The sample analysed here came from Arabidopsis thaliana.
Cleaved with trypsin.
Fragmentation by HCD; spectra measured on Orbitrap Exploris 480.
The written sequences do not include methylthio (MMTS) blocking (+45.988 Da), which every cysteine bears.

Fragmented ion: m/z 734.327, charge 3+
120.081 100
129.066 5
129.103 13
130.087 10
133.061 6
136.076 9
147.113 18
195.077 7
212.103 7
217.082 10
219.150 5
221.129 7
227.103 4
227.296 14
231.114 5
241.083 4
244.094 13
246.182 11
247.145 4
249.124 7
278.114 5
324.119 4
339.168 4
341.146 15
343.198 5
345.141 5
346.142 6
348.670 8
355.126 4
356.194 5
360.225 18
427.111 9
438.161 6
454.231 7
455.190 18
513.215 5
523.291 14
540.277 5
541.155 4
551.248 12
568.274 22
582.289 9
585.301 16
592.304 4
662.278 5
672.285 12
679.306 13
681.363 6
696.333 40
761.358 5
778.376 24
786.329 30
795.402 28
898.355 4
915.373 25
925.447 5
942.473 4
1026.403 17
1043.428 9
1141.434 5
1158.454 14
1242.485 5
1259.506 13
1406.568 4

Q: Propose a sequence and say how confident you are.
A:
- NPENLQVFTDQENCYNVK, confident

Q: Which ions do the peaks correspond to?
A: imm(F) = 120.081, b6+ = 696.333, y6+ = 786.329, b7+ = 795.402, y7+ = 915.373, b7-NH3+ = 778.376, b5+ = 568.274, y1+ = 147.113, b4+ = 455.190, y3+ = 360.225, y8-NH3+ = 1026.403, b3+ = 341.146, y9+ = 1158.454, y4+ = 523.291, y10+ = 1259.506, EN internal = 244.094, b6-NH3+ = 679.306, y1-H2O+ = 129.103, y5+ = 672.285, b5-NH3+ = 551.248, y2+ = 246.182, TD internal = 217.082, y1-NH3+ = 130.087, PENLQ internal = 582.289, imm(Y) = 136.076, y8+ = 1043.428, NCY internal = 427.111, PENL internal = 454.231, b2+ = 212.103, b2-NH3+ = 195.077, FT internal = 249.124, FT-CO internal = 221.129, b4-NH3+ = 438.161, PENLQV internal = 681.363, NLQ internal = 356.194, FT-H2O internal = 231.114, a5+ = 540.277, TDQ internal = 345.141, y8-H2O++ = 513.215, y3-NH3+ = 343.198, b8-NH3+ = 925.447, y10-NH3+ = 1242.485, VF-CO internal = 219.150, YN internal = 278.114, y9-NH3+ = 1141.434, NCYN internal = 541.155, b8+ = 942.473, y11+ = 1406.568, b3-NH3+ = 324.119, PE internal = 227.103, VF internal = 247.145

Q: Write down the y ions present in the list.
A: y1, y2, y3, y4, y5, y6, y7, y8, y9, y10 and y11.

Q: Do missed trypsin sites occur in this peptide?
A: There are none.